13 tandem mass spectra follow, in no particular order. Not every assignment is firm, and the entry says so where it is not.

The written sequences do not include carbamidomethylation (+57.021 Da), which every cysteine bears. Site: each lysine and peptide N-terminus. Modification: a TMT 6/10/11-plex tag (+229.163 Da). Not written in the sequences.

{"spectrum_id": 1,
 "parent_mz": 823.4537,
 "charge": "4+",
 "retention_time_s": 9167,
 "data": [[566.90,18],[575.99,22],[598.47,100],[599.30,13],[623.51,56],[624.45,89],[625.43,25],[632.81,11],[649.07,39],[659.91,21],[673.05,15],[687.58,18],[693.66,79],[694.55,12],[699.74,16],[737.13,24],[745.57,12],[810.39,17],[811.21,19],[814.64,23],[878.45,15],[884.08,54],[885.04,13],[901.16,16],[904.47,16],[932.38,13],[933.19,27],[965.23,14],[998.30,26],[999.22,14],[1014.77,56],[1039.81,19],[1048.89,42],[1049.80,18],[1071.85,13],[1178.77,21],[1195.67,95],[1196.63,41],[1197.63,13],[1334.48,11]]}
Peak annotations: [(1195.67, "y9"), (598.47, "y9 2+"), (649.07, "y10 2+ +T"), (901.16, "y14 2+"), (965.23, "y15 2+ +Q"), (1014.77, "y16 2+ +V"), (1178.77, "y19 2+ +NTI"), (1334.48, "y22 2+ +PTL"), (624.45, "b4"), (884.08, "b14 2+"), (998.30, "b16 2+ +DL"), (1048.89, "b17 2+ +T"), (1039.81, "b17-H2O 2+"), (625.43, "b4 13C"), (1196.63, "y9 13C")]
Leading candidate: APLIPTLNTIVQYLDLTPNQEYLFER (0.90)
Calculated mass: 3289.7801 Da | Intensity explained: 56% | Backbone bonds with an ion: 8 of 25 | Taxon: Homo sapiens | Stretches of unproven order: A1-I4, P5-L7, N8-I10, Y13-L14, D15-L16, P18-R26

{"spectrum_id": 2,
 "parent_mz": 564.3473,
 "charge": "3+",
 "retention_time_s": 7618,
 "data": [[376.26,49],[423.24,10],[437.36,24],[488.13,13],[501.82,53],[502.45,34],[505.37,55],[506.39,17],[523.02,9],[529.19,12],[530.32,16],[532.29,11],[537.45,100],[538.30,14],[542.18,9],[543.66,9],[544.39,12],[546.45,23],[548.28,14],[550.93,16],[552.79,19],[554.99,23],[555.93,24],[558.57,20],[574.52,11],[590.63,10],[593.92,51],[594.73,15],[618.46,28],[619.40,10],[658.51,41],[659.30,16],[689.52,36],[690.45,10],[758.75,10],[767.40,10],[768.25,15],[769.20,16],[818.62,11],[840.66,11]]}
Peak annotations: [(376.26, "y1 +K"), (505.37, "y2 +E"), (618.46, "y3 +L"), (689.52, "y4 +A"), (818.62, "y5 +E"), (437.36, "b6 2+"), (501.82, "b7 2+ +E"), (537.45, "b8 2+ +A"), (593.92, "b9 2+ +L"), (658.51, "b10 2+ +E"), (558.57, "precursor-H2O 3+"), (506.39, "y2 13C"), (619.40, "y3 13C"), (690.45, "y4 13C")]
Leading candidate: RFGAVLEALEK (0.99)
Calculated mass: 1690.0183 Da | Intensity explained: 57% | Backbone bonds with an ion: 5 of 10 | Taxon: Homo sapiens | Stretches of unproven order: R1-L6

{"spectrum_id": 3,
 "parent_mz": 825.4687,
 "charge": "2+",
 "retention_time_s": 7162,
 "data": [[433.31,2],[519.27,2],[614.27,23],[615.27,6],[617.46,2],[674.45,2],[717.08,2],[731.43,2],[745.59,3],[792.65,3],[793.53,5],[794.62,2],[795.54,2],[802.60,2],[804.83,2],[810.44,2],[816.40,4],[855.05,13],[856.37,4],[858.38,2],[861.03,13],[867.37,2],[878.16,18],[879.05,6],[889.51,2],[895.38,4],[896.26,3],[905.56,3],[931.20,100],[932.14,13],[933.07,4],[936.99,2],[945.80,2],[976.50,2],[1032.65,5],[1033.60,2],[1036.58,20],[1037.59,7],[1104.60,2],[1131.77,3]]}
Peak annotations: [(433.31, "y2 +GK"), (617.46, "y4 +AL"), (674.45, "y5 +G"), (745.59, "y6 +A"), (1032.65, "y9 +SSL"), (1131.77, "y10 +V"), (519.27, "b2 +CE"), (905.56, "b6"), (976.50, "b7 +A"), (1104.60, "b9 +GA")]
Leading candidate: CEVSSLAGALGK (0.90)
Calculated mass: 1648.9224 Da | Intensity explained: 9% | Backbone bonds with an ion: 7 of 11 | Taxon: Homo sapiens | Stretches of unproven order: C1-E2, S4-L6, G11-K12

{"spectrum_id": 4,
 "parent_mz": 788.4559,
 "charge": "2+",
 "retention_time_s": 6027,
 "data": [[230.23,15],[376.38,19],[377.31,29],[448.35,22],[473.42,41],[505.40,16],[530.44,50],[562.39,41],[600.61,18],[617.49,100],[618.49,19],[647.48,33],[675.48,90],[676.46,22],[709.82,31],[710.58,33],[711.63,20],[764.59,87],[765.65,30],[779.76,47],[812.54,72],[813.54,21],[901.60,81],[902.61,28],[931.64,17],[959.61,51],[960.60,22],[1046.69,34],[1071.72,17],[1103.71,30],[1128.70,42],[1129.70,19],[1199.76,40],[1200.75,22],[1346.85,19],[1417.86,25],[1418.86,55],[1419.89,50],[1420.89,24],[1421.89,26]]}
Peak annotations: [(376.38, "y1 +K"), (473.42, "y2 +P"), (530.44, "y3 +G"), (617.49, "y4 +S"), (764.59, "y5 +F"), (901.60, "y6 +H"), (1071.72, "y8 +GL"), (1128.70, "y9 +G"), (1199.76, "y10 +A"), (600.61, "y10 2+"), (377.31, "b1 +F"), (448.35, "b2 +A"), (505.40, "b3 +G"), (562.39, "b4 +G"), (675.48, "b5 +L"), (812.54, "b6 +H"), (959.61, "b7 +F"), (1046.69, "b8 +S"), (1103.71, "b9 +G"), (1200.75, "b10 +P"), (931.64, "a7"), (779.76, "precursor-H2O 2+"), (618.49, "y4 13C"), (676.46, "b5 13C"), (765.65, "y5 13C"), (813.54, "b6 13C"), (902.61, "y6 13C"), (960.60, "b7 13C"), (1129.70, "y9 13C")]
Leading candidate: FAGGLHFSGPK (0.99)
Calculated mass: 1574.8975 Da | Intensity explained: 77% | Backbone bonds with an ion: 10 of 10 | Taxon: Homo sapiens | Stretches of unproven order: none

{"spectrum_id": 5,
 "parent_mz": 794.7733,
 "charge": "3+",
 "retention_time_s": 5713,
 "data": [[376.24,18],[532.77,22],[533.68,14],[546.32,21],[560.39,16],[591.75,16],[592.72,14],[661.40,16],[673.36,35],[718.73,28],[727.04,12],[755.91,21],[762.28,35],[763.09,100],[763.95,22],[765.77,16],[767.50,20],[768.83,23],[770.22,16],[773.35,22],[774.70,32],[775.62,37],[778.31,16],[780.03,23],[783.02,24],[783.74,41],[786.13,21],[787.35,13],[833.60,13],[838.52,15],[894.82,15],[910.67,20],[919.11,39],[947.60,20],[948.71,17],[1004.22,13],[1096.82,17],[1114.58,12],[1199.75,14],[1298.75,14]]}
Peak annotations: [(376.24, "y1 +K"), (546.32, "y3 +GI"), (661.40, "y4 +D"), (762.28, "y5 +T"), (833.60, "y6 +A"), (673.36, "b4"), (1199.75, "b9"), (1298.75, "b10 +V"), (718.73, "b11 2+ +H"), (775.62, "b12 2+ +N"), (919.11, "b15 2+ +ATD"), (1004.22, "b17 2+ +GI"), (947.60, "y7 or b16 2+")]
Leading candidate: NSLEPQTTVVHNATDGIK (0.99)
Calculated mass: 2381.2956 Da | Intensity explained: 34% | Backbone bonds with an ion: 9 of 17 | Taxon: Homo sapiens | Stretches of unproven order: N1-E4, P5-V9, G16-I17

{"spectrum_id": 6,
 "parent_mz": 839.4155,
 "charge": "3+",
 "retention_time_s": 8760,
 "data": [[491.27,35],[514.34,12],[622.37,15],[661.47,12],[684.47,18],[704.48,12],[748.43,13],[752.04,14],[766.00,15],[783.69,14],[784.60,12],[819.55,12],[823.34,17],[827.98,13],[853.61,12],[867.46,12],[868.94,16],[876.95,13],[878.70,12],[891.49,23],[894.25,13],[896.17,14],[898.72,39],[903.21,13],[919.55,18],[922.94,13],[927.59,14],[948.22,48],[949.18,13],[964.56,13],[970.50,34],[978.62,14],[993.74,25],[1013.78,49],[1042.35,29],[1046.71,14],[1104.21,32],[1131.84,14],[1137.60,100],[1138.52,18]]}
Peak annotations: [(491.27, "y4"), (622.37, "y5 +M"), (978.62, "y8 +QEV"), (514.34, "b3 +NAV"), (661.47, "b4 +F"), (748.43, "b5 +S"), (898.72, "b15 2+"), (948.22, "b16 2+ +V"), (1013.78, "b17 2+ +M"), (1042.35, "b18 2+ +G"), (704.48, "b12-H2O 2+ or y6-NH3")]
Leading candidate: NAVFSPSMFGSALQEVMGMQR (0.90)
Calculated mass: 2515.2225 Da | Intensity explained: 34% | Backbone bonds with an ion: 8 of 20 | Taxon: Homo sapiens | Stretches of unproven order: N1-V3, P6-L13, Q14-E15, M19-R21

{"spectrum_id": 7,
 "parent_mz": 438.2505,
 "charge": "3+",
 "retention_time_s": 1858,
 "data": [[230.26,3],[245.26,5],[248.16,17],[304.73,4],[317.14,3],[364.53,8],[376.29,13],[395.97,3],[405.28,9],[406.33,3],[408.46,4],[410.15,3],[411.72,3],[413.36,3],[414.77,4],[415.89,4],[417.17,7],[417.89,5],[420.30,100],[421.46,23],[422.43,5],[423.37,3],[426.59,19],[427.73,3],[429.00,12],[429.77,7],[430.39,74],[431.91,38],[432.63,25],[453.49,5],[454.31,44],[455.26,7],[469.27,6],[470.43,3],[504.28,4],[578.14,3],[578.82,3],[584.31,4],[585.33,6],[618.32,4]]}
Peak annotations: [(376.29, "y1 +K"), (504.28, "y2 +Q"), (618.32, "y3 +N"), (430.39, "y6 2+ +PGS"), (317.14, "b1 +S"), (454.31, "b2 +H"), (405.28, "b6 2+"), (432.63, "precursor-H2O 3+"), (455.26, "b2 13C")]
Leading candidate: SHPGSNQK (0.99)
Calculated mass: 1311.7301 Da | Intensity explained: 36% | Backbone bonds with an ion: 5 of 7 | Taxon: Homo sapiens | Stretches of unproven order: P3-S5

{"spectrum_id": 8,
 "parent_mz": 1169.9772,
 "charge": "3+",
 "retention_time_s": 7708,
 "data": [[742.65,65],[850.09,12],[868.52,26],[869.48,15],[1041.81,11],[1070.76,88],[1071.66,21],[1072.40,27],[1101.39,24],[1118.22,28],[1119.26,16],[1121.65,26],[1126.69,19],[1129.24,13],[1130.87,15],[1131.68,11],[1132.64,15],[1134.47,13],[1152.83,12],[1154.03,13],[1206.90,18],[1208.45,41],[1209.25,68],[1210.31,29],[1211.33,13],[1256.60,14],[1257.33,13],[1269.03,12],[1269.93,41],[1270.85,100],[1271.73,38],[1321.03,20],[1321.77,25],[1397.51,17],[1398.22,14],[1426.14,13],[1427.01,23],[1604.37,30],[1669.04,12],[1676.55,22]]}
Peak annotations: [(868.52, "y7"), (1126.69, "y9 +EE"), (742.65, "y10 2+ +K"), (1256.60, "b16 2+"), (1321.03, "b17 2+ +E"), (1426.14, "b19 2+ +PL"), (869.48, "y7 13C")]
Leading candidate: KEPTQAVVEEQVLDKEEPLPEEQR (0.60)

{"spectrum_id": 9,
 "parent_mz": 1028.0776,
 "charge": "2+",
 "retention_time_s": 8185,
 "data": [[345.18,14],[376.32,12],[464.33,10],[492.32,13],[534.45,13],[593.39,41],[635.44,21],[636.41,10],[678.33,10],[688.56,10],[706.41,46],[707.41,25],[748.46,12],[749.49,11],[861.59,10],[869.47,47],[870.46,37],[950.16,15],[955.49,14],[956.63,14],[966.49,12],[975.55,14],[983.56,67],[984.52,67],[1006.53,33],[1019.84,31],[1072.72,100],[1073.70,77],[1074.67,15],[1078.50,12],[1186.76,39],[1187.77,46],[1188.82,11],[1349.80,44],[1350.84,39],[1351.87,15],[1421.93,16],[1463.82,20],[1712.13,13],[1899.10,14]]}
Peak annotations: [(376.32, "y1 +K"), (534.45, "y3 +AS"), (635.44, "y4 +T"), (748.46, "y5 +L"), (861.59, "y6 +L"), (975.55, "y7 +N"), (1072.72, "y8 +P"), (1186.76, "y9 +N"), (1349.80, "y10 +Y"), (345.18, "b1 +D"), (492.32, "b2 +F"), (593.39, "b3 +T"), (706.41, "b4 +I"), (869.47, "b5 +Y"), (983.56, "b6 +N"), (688.56, "b4-H2O"), (966.49, "b6-NH3"), (464.33, "a2"), (678.33, "a4"), (955.49, "a6"), (636.41, "y4 13C"), (707.41, "b4 13C"), (1073.70, "y8 13C"), (1350.84, "y10 13C")]
Leading candidate: DFTIYNPNLLTASK (0.99)
Calculated mass: 2054.1454 Da | Intensity explained: 66% | Backbone bonds with an ion: 12 of 13 | Taxon: Homo sapiens | Stretches of unproven order: A12-S13

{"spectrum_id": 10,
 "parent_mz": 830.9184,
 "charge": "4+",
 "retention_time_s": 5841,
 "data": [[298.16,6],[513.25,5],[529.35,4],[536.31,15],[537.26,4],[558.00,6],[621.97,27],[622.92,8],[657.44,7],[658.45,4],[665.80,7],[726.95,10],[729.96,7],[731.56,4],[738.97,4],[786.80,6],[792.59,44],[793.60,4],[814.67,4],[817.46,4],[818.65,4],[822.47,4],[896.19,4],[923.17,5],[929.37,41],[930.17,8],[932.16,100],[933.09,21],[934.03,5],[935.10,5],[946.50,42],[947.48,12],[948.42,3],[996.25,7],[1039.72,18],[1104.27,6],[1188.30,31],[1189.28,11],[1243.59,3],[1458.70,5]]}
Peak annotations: [(536.31, "y2 +CK"), (726.95, "y8 2+"), (932.16, "y12 2+"), (621.97, "y12 3+"), (996.25, "y13 2+ +Q"), (1039.72, "y14 2+ +S"), (1104.27, "y15 2+ +E"), (1188.30, "y17 2+ +PA"), (792.59, "y17 3+"), (529.35, "b3 +VAE"), (657.44, "b4 +Q"), (817.46, "b5 +C"), (946.50, "b6 +E"), (1243.59, "b9 +PAE"), (1458.70, "b11 +SQ"), (729.96, "b11 2+"), (935.10, "b15 2+"), (923.17, "y12-H2O 2+"), (929.37, "b6-NH3"), (537.26, "y2 13C"), (658.45, "b4 13C"), (947.48, "b6 13C")]
Leading candidate: VAEQCEPAESQPEALSEKEDVCK (0.99)
Calculated mass: 3319.6521 Da | Intensity explained: 78% | Backbone bonds with an ion: 10 of 22 | Taxon: Homo sapiens | Stretches of unproven order: V1-E3, P7-A8, P12-L15, S16-V21, C22-K23

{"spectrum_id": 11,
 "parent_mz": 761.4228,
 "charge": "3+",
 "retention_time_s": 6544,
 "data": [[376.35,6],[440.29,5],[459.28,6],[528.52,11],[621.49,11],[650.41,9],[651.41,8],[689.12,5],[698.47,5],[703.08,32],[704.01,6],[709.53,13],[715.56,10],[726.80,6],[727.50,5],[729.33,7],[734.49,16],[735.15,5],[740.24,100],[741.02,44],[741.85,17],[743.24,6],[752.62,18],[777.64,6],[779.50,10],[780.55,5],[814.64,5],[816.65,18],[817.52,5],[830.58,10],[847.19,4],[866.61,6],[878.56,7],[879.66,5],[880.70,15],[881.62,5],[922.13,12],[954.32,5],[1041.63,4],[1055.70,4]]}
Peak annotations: [(376.35, "y1 +K"), (779.50, "y4 +QQM[Oxidation]"), (878.56, "y5 +V"), (1041.63, "y6 +Y"), (830.58, "b5"), (1055.70, "b7 +PQ"), (528.52, "b7 2+"), (621.49, "b8 2+ +W"), (703.08, "b9 2+ +Y"), (752.62, "b10 2+ +V"), (816.65, "b11 2+ +Q"), (880.70, "b12 2+ +Q"), (780.55, "y4 13C"), (879.66, "y5 13C")]
Leading candidate: RPTFVPQWYVQQM[Oxidation]K (0.99)
Calculated mass: 2281.2447 Da | Intensity explained: 33% | Backbone bonds with an ion: 8 of 13 | Taxon: Homo sapiens | Stretches of unproven order: R1-V5, P6-Q7

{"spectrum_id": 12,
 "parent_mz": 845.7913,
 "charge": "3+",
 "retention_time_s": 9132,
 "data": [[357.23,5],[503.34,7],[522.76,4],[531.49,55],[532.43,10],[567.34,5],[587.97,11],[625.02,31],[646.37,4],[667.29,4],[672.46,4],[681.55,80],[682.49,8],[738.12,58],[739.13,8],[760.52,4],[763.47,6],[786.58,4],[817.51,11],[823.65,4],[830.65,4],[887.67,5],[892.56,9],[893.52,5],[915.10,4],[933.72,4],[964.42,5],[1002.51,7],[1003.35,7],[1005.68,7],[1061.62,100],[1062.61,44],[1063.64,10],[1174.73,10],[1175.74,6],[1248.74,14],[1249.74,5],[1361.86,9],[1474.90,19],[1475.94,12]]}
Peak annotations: [(532.43, "y4"), (646.37, "y5 +N"), (760.52, "y6 +N"), (817.51, "y7 +G"), (1061.62, "y9 +PF"), (531.49, "y9 2+"), (1174.73, "y10 +I"), (587.97, "y10 2+"), (763.47, "b4"), (892.56, "b5 +E"), (1005.68, "b6 +L"), (503.34, "b6 2+"), (567.34, "b7 2+ +Q"), (1248.74, "b8 +D"), (625.02, "b8 2+"), (1361.86, "b9 +I"), (681.55, "b9 2+"), (1474.90, "b10 +I"), (738.12, "b10 2+"), (786.58, "b11 2+ +P"), (1002.51, "b15 2+"), (672.46, "b9-H2O 2+"), (893.52, "b5 13C"), (1062.61, "y9 13C"), (1175.74, "y10 13C"), (1249.74, "b8 13C"), (1475.94, "b10 13C")]
Leading candidate: SIFWELQDIIPFGNNPIFR (0.99)
Calculated mass: 2534.3525 Da | Intensity explained: 88% | Backbone bonds with an ion: 12 of 18 | Taxon: Homo sapiens | Stretches of unproven order: S1-W4, P16-R19

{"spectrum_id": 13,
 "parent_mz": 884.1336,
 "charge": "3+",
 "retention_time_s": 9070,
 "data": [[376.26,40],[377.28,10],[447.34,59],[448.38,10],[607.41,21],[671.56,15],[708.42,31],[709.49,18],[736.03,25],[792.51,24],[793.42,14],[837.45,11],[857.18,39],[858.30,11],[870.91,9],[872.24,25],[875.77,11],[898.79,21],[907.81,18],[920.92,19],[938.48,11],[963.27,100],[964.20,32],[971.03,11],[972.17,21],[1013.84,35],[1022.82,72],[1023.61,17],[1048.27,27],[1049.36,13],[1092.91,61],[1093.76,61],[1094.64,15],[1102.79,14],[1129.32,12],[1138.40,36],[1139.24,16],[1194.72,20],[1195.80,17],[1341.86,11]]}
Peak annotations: [(376.26, "y1 +K"), (447.34, "y2 +A"), (607.41, "y3 +C"), (708.42, "y4 +T"), (837.45, "y5 +E"), (938.48, "y6 +T"), (1194.72, "b8"), (1341.86, "b9 +F"), (671.56, "b9 2+"), (736.03, "b10 2+ +E"), (792.51, "b11 2+ +L"), (857.18, "b12 2+ +E"), (907.81, "b13 2+ +T"), (972.17, "b14 2+ +E"), (1022.82, "b15 2+ +T"), (1102.79, "b16 2+ +C"), (1138.40, "b17 2+ +A"), (963.27, "b14-H2O 2+"), (1013.84, "b15-H2O 2+"), (1093.76, "b16-H2O 2+ or y16 2+"), (1129.32, "b17-H2O 2+ or y17-NH3 2+"), (448.38, "y2 13C"), (709.49, "y4 13C"), (1195.80, "b8 13C")]
Leading candidate: FSQLFQTLFELETETCAK (0.99)
Calculated mass: 2649.3766 Da | Intensity explained: 70% | Backbone bonds with an ion: 10 of 17 | Taxon: Homo sapiens | Stretches of unproven order: F1-L8

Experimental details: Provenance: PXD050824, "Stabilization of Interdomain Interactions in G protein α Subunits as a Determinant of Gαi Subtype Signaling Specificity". The biological source of the sample is Homo sapiens. The sample was digested using trypsin. Peptides were fragmented with CID and the spectra were recorded on Orbitrap Fusion. Expect fragment mass errors of up to 0.5 m/z.